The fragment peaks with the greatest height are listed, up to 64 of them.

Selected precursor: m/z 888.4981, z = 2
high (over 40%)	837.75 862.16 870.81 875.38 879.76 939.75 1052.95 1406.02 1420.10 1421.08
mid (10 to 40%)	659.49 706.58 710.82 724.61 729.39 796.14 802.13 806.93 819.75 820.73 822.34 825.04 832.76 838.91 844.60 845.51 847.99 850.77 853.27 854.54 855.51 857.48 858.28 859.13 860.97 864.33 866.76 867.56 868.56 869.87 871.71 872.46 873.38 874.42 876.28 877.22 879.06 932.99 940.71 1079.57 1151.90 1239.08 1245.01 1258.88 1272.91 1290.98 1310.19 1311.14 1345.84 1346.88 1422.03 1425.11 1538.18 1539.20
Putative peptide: HTLDASVLPLKDEPLK (confidence 0.99)
Matched intensity: 40%; Cleavages seen: 9 of 15; Source protein: Protein disulfide-isomerase (SELMODRAFT_142613, D8R0G0); Organism: Selaginella moellendorffii; Observed mass: 1774.982 Da; Residues whose order the peaks leave open: H1-T2, P9-D12, P14-K16
Fragment annotation:
mz,ion
706.58,b_7-H2O
724.61,b_7
819.75,b_8-H2O
820.73,b_8-H2O isotope
837.75,b_8
838.91,b_8 isotope
879.76,parent-H2O++
939.75,y_8
940.71,y_8 isotope
1052.95,y_9
1151.90,y_10
1239.08,y_11
1272.91,b_12-H2O
1290.98,b_12
1310.19,y_12
1311.14,y_12 isotope
1420.10,b_13
1421.08,b_13 isotope
1425.11,y_13
1538.18,y_14
1539.20,y_14 isotope

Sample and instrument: The sample was taken from Selaginella moellendorffii. The sample: run type: fraction series; material: green tissue; extract: native protein extract, size exclusion chromatography; fraction: SEC fraction 23. The proteins underwent trypsin digestion. The instrument was Orbitrap Fusion Lumos. MS2 resolution: low (0.5 m/z tolerance).